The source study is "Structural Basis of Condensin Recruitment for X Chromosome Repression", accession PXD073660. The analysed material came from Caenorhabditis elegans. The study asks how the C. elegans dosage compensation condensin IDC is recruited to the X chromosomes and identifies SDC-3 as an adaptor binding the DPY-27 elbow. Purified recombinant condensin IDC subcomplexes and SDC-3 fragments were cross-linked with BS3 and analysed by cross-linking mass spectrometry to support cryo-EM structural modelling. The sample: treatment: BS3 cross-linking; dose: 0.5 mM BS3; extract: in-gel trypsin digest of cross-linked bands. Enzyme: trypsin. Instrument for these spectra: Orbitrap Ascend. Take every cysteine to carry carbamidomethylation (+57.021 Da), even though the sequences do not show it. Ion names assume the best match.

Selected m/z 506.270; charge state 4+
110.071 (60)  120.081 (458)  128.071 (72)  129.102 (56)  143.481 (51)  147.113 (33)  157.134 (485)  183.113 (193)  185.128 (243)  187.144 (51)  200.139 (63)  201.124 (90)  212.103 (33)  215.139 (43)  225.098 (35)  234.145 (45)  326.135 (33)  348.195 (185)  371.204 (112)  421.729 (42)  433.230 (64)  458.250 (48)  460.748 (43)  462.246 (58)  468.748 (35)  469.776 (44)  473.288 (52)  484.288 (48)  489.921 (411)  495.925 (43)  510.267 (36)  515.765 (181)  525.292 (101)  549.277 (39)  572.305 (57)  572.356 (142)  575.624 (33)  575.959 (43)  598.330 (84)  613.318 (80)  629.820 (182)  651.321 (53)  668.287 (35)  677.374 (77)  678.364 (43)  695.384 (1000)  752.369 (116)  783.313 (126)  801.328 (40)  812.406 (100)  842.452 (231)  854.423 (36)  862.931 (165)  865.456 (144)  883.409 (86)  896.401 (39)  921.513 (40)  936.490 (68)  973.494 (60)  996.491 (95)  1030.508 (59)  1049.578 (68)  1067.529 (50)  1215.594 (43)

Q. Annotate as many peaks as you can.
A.
| m/z | ion |
|---|---|
| 147.11 | y_1 +K |
| 234.15 | y_2 +S |
| 371.20 | y_3 +H |
| 484.29 | y_4 +I |
| 598.33 | y_5 +N |
| 695.38 | y_6 +P |
| 348.20 | y_6^2 |
| 842.45 | y_7 +F |
| 421.73 | y_7^2 |
| 973.49 | y_8 +M |
| 1215.59 | y_10 +NQ |
| 812.41 | y_14^2 |
| 862.93 | y_15^2 +T |
| 575.62 | y_15^3 |
| 613.32 | y_16^3 +L |
| 185.13 | b_2 +LA |
| 921.51 | b_9 |
| 1049.58 | b_10 +Q |
| 525.29 | b_10^2 |
| 129.10 | y_1-H2O |
| 677.37 | y_6-H2O |
| 854.42 | y_15-NH3^2 |
| 157.13 | a_2 |
| 187.14 | int(LT-CO) |
| 212.10 | int(PN) |
| 215.14 | int(LT) |
| 225.10 | int(SH) |
| 462.25 | int(PNIH) |
| 549.28 | int(PNIHS) |
| 110.07 | immonium H |
| 120.08 | immonium F |
| 575.96 | y_15^3 M+1 |

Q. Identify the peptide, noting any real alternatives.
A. LALTASHINQMFPNIHSK (almost certain, 99%)

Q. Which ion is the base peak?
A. The m/z 695.384 peak is y_6, meaning the last 6 residues (PNIHSK), charge 1+.

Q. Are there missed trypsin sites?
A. No.